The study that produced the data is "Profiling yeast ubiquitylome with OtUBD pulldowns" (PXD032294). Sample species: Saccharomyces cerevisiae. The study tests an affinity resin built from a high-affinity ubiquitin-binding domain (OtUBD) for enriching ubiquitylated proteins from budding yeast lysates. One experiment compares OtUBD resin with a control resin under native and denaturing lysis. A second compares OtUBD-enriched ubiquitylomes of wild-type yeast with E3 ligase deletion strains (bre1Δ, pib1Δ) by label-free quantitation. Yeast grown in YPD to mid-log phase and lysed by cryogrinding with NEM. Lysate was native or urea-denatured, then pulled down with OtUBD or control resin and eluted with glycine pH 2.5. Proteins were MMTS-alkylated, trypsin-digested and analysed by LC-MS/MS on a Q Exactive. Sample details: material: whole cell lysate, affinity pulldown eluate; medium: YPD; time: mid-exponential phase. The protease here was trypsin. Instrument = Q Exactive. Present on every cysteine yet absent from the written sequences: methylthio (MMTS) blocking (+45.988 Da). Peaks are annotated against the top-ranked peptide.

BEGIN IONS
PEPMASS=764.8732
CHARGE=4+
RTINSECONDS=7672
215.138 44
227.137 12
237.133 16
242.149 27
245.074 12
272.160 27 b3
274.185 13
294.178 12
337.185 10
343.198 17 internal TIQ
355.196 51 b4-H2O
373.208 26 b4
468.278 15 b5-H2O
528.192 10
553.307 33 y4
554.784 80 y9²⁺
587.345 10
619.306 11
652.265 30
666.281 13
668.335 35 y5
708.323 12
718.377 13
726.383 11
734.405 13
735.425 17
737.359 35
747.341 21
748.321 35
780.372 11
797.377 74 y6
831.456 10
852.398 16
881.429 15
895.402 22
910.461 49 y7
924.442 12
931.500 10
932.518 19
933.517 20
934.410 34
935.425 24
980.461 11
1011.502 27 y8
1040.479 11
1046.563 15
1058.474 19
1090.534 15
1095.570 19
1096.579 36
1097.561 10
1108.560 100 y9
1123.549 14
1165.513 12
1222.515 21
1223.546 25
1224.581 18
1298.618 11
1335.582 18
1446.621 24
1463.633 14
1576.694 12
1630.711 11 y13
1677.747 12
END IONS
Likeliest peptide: SALTIQLTQSHFVDEYDPTIEDSYRK
Conf.: good
Alternative assignments: none
Formula: C135H206N34O47 | Precursor error: -4.5 ppm | Matched intensity: 38% | Backbone bonds with an ion: 9 of 25 | From protein: Ras-like protein 2 (RAS2, P01120) | Organism: Saccharomyces cerevisiae | Neutral mass: 3055.464 Da | Residues whose order the peaks leave open: S1-L3, I5-V13, D14-D17, S23-K26